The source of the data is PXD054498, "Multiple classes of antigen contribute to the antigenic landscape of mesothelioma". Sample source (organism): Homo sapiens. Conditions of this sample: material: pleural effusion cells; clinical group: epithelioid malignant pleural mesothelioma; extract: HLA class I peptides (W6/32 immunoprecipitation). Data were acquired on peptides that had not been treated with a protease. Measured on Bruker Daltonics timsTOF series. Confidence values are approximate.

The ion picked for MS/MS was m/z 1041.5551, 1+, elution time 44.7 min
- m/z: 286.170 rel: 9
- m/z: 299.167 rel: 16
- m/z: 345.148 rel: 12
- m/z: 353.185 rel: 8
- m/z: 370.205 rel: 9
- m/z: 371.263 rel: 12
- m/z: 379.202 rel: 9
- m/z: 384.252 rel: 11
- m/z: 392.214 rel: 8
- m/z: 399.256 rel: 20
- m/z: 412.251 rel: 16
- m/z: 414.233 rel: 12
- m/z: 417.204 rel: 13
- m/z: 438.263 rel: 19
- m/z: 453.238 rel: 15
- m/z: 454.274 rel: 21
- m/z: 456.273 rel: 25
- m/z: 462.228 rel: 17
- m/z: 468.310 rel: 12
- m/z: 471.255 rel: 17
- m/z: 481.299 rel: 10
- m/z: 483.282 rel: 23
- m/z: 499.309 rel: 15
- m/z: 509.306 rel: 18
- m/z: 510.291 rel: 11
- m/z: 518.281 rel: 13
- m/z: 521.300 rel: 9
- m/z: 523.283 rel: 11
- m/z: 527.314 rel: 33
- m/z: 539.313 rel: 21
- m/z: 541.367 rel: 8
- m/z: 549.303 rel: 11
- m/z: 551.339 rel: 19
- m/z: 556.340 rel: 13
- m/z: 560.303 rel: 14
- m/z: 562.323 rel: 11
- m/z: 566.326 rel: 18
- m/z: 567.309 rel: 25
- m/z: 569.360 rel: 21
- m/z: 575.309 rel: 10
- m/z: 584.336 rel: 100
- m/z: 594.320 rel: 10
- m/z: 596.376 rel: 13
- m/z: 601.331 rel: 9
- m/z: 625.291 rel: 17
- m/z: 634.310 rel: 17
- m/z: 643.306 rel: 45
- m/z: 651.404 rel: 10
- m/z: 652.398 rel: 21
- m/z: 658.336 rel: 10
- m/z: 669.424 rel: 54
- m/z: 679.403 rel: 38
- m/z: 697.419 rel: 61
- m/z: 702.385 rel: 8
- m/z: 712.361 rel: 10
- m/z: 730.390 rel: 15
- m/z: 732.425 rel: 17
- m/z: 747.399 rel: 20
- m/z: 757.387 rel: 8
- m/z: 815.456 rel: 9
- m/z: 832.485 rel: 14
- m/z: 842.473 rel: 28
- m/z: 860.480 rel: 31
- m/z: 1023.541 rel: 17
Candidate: LTALQGLYY
Confidence: 0.95
Calculated mass: 1040.5542 Da
Error: -6.2 ppm
Matched intensity: 52%
Bonds covered: 6 of 8
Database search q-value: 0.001
Protein match: Cohesin subunit SA-2 (STAG2, Q8N3U4)
Residues: 348-356
Species: Homo sapiens
Neutral mass: 1040.548 Da
Order not shown by the fragments: L1-A3
Peak labels:
286.170 → b_3
299.167 → int(LQG)
370.205 → int(ALQG)
371.263 → a_4
399.256 → b_4
412.251 → int(LQGL)
414.233 → int(TALQ)
462.228 → int(QGLY)
509.306 → b_5-H2O
510.291 → b_5-NH3
527.314 → b_5
556.340 → a_6
566.326 → b_6-H2O
567.309 → b_6-NH3
584.336 → b_6
643.306 → y_5
669.424 → a_7
679.403 → b_7-H2O
697.419 → b_7
832.485 → a_8
842.473 → b_8-H2O
860.480 → b_8
1023.541 → parent-H2O